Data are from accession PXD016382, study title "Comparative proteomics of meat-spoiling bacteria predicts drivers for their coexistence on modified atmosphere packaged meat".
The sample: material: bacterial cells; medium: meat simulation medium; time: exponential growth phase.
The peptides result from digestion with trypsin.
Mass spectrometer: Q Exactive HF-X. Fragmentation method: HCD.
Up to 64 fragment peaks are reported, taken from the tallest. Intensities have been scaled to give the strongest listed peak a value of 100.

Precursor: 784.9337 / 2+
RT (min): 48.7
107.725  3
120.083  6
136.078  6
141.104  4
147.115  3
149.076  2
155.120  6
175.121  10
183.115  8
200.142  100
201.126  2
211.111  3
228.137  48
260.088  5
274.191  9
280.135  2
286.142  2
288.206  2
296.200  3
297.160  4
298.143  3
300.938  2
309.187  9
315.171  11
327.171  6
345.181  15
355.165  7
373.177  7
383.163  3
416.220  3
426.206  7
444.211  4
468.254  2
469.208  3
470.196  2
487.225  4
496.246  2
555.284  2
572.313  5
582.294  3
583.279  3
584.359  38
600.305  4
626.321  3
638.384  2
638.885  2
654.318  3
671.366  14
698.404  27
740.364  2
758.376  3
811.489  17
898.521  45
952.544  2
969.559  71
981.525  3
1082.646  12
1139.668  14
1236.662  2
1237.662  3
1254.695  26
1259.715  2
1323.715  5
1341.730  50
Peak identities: 175.121 -> y1; 274.191 -> y2; 584.359 -> y5; 698.404 -> y6; 811.489 -> y7; 898.521 -> y8; 969.559 -> y9; 1082.646 -> y10; 1139.668 -> y11; 1254.695 -> y12; 1341.730 -> y13; 671.366 -> y13(2+); 228.137 -> b2; 315.171 -> b3; 487.225 -> b5; 600.305 -> b6; 758.376 -> b8; 1237.662 -> y12-17; 1323.715 -> y13-18; 211.111 -> b2-17; 297.160 -> b3-18; 298.143 -> b3-17; 469.208 -> b5-18; 470.196 -> b5-17; 582.294 -> b6-18; 583.279 -> b6-17; 654.318 -> b7-17; 740.364 -> b8-18; 200.142 -> a2; 572.313 -> a6; 183.115 -> int IS-18; 201.126 -> int IS; 286.142 -> int N[Deamidated]GI; 373.177 -> int ISN[Deamidated]G
Suggested sequence: NISN[Deamidated]GIASLNPNVVR - 0.99
Modifications: deamidation on N4; Formula: C66H113N21O23; Monoisotopic mass: 1567.8318 Da; Precursor error: +13.4 ppm